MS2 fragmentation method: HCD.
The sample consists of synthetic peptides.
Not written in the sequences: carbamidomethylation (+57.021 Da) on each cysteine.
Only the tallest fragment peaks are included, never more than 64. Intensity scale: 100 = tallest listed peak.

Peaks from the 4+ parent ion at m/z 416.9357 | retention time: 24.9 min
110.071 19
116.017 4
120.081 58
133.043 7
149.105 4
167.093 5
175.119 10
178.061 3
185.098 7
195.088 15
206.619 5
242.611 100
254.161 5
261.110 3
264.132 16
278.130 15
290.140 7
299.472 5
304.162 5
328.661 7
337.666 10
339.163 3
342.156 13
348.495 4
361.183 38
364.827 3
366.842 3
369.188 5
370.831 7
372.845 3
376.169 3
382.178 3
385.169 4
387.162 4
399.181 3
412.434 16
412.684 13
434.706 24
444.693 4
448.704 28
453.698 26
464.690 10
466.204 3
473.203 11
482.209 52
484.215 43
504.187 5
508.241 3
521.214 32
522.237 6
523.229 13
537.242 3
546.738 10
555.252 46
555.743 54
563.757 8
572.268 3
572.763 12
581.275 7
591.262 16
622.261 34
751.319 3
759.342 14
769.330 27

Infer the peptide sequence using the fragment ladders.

The uncharged mass of the precursor at m/z 416.9357 (4+) is 1663.714 Da.

In the y series, reading runs from the C-terminus and begins at water plus a proton (19.018):
y1 175.119: +156.101 = R
y2 304.162: +129.043 = E
y3 361.183: +57.021 = G
y4 521.214: +160.031 = C(+57.02)
y5 622.261: +101.047 = T
y6 769.330: +147.069 = F
Between the last y ion and the whole peptide (MH+): 895.39 = a gap of unknown composition

b ladder, starting at 1.007 for a proton, read from the N-terminus:
b2 254.161: +253.154 = maybe P + R; order not shown
b3 369.188: +115.027 = D
b4 484.215: +115.027 = D
b5 555.252: +71.037 = A
b7 759.342: +204.090 = maybe F + G; order not shown

Joining the ladders at b 759.342 and y 769.330: 137.06 = H

Putting the steps together: <253.154>DDA<204.090>HFTCGER. This is not a full sequence.

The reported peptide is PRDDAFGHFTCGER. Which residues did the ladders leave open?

253.154 Da is PR, whose residues add up to 253.154.
204.090 Da is FG, whose residues add up to 204.090.
Total: 1663.716 Da calculated, 1663.714 Da from the precursor.

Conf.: 99%
Annotation: 175.119 [y1], 304.162 [y2], 361.183 [y3], 521.214 [y4], 261.110 [y4++], 622.261 [y5], 769.330 [y6], 385.169 [y6++], 453.698 [y7++], 482.209 [y8++], 555.743 [y9++], 370.831 [y9+++], 591.262 [y10++], 523.229 [y13+++], 254.161 [b2], 369.188 [b3], 185.098 [b3++], 484.215 [b4], 242.611 [b4++], 555.252 [b5], 278.130 [b5++], 759.342 [b7], 448.704 [b8++], 299.472 [b8+++], 522.237 [b9++], 348.495 [b9+++], 572.763 [b10++], 382.178 [b10+++], 504.187 [y4-NH3], 751.319 [y6-H2O], 444.693 [y7-H2O++], 473.203 [y8-H2O++], 546.738 [y9-H2O++], 466.204 [b4-H2O], 537.242 [b5-H2O], 563.757 [b10-H2O++], 412.434 [parent-H2O++++], 412.684 [parent-NH3++++], 167.093 [internal GH-CO], 195.088 [internal GH], 342.156 [internal FGH], 387.162 [internal RDD], 110.071 [immonium H], 120.081 [immonium F], 133.043 [immonium C(cam)]